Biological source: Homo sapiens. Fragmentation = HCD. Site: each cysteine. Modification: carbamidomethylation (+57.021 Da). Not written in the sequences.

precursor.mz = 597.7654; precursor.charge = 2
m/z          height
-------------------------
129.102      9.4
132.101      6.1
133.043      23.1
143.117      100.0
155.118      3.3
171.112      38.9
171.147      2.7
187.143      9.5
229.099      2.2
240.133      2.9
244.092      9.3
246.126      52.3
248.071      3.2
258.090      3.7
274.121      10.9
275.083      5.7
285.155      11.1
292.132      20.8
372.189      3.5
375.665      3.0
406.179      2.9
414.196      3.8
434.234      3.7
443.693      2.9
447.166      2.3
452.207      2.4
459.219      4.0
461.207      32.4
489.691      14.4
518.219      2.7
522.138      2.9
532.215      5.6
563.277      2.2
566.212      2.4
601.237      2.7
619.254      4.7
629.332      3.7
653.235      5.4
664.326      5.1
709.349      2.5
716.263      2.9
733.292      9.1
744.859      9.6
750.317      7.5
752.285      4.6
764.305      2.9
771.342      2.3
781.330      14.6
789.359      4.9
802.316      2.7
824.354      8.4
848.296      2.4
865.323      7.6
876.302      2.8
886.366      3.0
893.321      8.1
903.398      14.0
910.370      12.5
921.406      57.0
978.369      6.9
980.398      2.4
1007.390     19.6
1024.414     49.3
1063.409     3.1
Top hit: AVNEKSCNCL 99%
Elemental formula: C46H79N15O18S2 | Monoisotopic mass: 1193.5169 Da | Mass error: -0.5 ppm | Intensity explained: 56% | Bond coverage: 8 of 9 | Residues whose order the peaks leave open: A1-V2
Annotation: 132.10 -> y1, 292.13 -> y2, 406.18 -> y3, 566.21 -> y4, 653.24 -> y5, 781.33 -> y6, 910.37 -> y7, 1024.41 -> y8, 171.11 -> b2, 285.16 -> b3, 414.20 -> b4, 629.33 -> b6, 789.36 -> b7, 903.40 -> b8, 452.21 -> b8++, 532.22 -> b9++, 274.12 -> y2-H2O, 764.31 -> y6-NH3, 1007.39 -> y8-NH3, 771.34 -> b7-H2O, 886.37 -> b8-NH3, 443.69 -> b8-NH3++, 143.12 -> a2, 244.09 -> int(NE), 372.19 -> int(NEK), 459.22 -> int(NEKS), 522.14 -> int(SCNC), 133.04 -> imm. C(cam)